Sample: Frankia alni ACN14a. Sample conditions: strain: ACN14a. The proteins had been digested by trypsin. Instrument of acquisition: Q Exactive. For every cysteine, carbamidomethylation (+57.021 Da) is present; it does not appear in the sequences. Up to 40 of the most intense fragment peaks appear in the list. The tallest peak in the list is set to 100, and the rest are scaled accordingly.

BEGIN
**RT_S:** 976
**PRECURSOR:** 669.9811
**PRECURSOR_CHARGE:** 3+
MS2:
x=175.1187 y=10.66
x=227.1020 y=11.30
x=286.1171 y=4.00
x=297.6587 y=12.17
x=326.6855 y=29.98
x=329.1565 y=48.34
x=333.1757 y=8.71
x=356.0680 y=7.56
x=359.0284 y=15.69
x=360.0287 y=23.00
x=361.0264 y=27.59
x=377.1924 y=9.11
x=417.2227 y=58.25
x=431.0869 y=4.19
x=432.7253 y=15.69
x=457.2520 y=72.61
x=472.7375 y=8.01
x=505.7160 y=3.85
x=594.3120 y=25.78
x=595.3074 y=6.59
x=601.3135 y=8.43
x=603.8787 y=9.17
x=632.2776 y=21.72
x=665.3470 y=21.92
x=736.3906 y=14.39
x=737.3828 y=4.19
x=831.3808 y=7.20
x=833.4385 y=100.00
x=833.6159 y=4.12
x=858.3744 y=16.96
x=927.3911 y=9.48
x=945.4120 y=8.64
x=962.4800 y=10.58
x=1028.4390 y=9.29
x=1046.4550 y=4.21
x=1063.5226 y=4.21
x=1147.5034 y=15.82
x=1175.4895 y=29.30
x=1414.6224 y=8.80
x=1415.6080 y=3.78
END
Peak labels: 833.4385 (y(8)) | 457.2520 (y(4)) | 417.2227 (y(8)²⁺) | 329.1565 (b(3)) | 1175.4895 (b(10)) | 594.3120 (y(5)) | 665.3470 (y(6)) | 632.2776 (b(5)) | 858.3744 (b(7)) | 1147.5034 (a(10)) | 736.3906 (y(7)) | 297.6587 (y(5)²⁺) | 227.1020 (int PE) | 175.1187 (y(1)) | 962.4800 (y(9)) | 927.3911 (b(8)-H2O) | 1028.4390 (b(9)-H2O) | 377.1924 (int PAAH) | 1414.6224 (b(13)) | 333.1757 (y(6)²⁺) | 945.4120 (b(8)) | 472.7375 (y(9)-H2O²⁺) | 831.3808 (y(15)-H2O²⁺) | 1063.5226 (y(10)) | 1046.4550 (b(9))
Candidates, best first: {"GRDW(+15.99)TPESTEPAAHPNAR": "moderate"}